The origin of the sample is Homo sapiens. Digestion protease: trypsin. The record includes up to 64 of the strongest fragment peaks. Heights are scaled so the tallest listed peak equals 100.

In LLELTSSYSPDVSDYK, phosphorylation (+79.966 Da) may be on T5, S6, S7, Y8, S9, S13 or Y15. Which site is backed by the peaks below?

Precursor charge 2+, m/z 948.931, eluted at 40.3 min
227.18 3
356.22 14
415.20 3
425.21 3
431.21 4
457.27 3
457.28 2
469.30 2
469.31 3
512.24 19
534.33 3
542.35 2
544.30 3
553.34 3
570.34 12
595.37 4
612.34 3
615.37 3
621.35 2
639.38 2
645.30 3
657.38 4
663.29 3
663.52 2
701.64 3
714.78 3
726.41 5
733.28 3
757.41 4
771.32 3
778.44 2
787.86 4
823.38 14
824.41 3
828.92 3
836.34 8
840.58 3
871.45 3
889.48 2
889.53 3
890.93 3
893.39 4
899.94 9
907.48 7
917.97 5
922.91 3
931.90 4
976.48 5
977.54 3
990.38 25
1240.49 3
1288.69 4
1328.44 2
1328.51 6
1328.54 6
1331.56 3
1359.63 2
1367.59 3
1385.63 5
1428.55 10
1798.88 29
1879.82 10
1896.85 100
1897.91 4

Localized to S9: LLELTSSYS(+79.97)PDVSDYK. S9 accounts for b8 at 907.48 and y8 at 990.38, which Y8 cannot do. It is S9, and not S7, that fits b8 at 907.48 and y8 at 990.38. b6 at 657.38, b8 at 907.48 and y8 at 990.38: consistent with S9, not with S6.

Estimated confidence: 0.95
Interpreted peaks:
ion	m/z
b2	227.18
b3	356.22
y3	425.21
int. ELTS	431.21
int. LELT	457.27
b4	469.30
y4	512.24
a5	542.35
b5	570.34
b6	657.38
y12²⁺	714.78
b7-H2O	726.41
y13²⁺	771.32
y7	823.38
b8-H2O	889.48
precursor-H3PO4²⁺	899.94
b8	907.48
y8	990.38
y10	1240.49
b12-H2O	1367.59
b12	1385.63
y12	1428.55
precursor	1896.85